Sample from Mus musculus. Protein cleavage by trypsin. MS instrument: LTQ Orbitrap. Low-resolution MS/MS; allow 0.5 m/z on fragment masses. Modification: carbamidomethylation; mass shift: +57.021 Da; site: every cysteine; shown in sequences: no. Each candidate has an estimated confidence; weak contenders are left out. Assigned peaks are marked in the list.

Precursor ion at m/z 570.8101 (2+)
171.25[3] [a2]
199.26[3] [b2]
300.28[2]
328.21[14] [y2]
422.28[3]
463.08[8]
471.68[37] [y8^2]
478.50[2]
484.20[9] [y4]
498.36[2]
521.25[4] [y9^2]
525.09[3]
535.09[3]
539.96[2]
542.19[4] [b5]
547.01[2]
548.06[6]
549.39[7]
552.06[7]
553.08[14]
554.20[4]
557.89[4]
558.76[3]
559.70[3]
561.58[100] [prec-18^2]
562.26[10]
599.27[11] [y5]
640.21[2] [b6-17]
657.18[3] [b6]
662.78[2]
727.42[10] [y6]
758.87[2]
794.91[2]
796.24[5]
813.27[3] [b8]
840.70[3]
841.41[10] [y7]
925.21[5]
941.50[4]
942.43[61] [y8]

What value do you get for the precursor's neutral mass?
1139.606 Da, the result of (m/z minus 1.00728) times 2.

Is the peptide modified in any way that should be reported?
Yep: a heavy SILAC label on R10.

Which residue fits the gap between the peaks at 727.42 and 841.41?
The gap equals 113.99 and corresponds to asparagine (N), which has a residue mass of 114.04.

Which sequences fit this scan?
VVTNQDGVFR[+6.0201] (confidence 0.99)

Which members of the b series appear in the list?
b2, b5, b6 and b8.

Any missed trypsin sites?
No, none.

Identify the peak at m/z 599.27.
m/z 599.27 is assigned as y5, that is, the last 5 residues (DGVFR), charge 1+.